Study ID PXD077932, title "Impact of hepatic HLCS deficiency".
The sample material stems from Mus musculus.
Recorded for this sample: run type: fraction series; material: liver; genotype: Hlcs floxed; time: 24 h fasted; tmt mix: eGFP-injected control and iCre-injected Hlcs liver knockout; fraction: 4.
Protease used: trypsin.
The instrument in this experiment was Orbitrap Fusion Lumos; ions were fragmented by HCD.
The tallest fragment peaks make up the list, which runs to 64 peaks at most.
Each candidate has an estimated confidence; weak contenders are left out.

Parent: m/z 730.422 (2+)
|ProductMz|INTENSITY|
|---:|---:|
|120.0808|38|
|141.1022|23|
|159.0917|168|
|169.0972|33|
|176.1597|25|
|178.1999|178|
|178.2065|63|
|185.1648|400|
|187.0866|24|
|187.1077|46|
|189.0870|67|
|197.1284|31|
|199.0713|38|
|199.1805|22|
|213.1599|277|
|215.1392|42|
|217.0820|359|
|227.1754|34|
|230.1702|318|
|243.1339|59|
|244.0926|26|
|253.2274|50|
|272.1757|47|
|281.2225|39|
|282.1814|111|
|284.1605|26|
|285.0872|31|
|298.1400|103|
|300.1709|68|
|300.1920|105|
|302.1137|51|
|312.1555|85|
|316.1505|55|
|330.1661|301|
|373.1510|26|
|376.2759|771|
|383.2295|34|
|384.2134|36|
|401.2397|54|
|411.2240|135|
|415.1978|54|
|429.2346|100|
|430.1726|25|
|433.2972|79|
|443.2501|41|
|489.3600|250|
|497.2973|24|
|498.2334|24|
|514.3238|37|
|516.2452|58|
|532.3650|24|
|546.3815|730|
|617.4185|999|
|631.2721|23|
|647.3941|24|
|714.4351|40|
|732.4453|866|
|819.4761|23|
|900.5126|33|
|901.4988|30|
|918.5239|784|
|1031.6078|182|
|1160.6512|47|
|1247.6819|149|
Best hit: LVSELWDAGIK[TMT6plex]
Conf.: 0.99
Mods: a TMT 6/10/11-plex tag on K11
Formula: C65[13C]4H111N14[15N]O19
Monoisotopic mass: 1458.8285 Da
Bonds covered: 9 of 10
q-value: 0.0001
Protein match: Histidine--tRNA ligase, cytoplasmic (Hars1, Q61035)
Protein positions: 427-437
Residues whose order the peaks leave open: L1-V2
Marked peaks: 376.2759 [y(1) +K[TMT6plex]]; 489.3600 [y(2) +I]; 546.3815 [y(3) +G]; 617.4185 [y(4) +A]; 732.4453 [y(5) +D]; 918.5239 [y(6) +W]; 1031.6078 [y(7) +L]; 1160.6512 [y(8) +E]; 1247.6819 [y(9) +S]; 213.1599 [b(2) +LV]; 300.1920 [b(3) +S]; 429.2346 [b(4) +E]; 714.4351 [y(5)-H2O]; 900.5126 [y(6)-H2O]; 901.4988 [y(6)-NH3]; 282.1814 [b(3)-H2O]; 411.2240 [b(4)-H2O]; 185.1648 [a(2)]; 401.2397 [a(4)]; 169.0972 [internal VS-H2O]; 187.1077 [internal VS]; 189.0870 [internal SE-CO]; 199.0713 [internal SE-H2O]; 215.1392 [internal EL-CO]; 217.0820 [internal SE]; 243.1339 [internal EL]; 244.0926 [internal DAG]; 272.1757 [internal LW-CO]; 298.1400 [internal VSE-H2O]; 300.1709 [internal LW]; 302.1137 [internal WD]; 312.1555 [internal SEL-H2O]; 316.1505 [internal VSE]; 330.1661 [internal SEL]; 373.1510 [internal WDA]; 415.1978 [internal LWD]; 430.1726 [internal WDAG]; 516.2452 [internal SELW]; 159.0917 [immonium W]; 230.1702 [whole tag]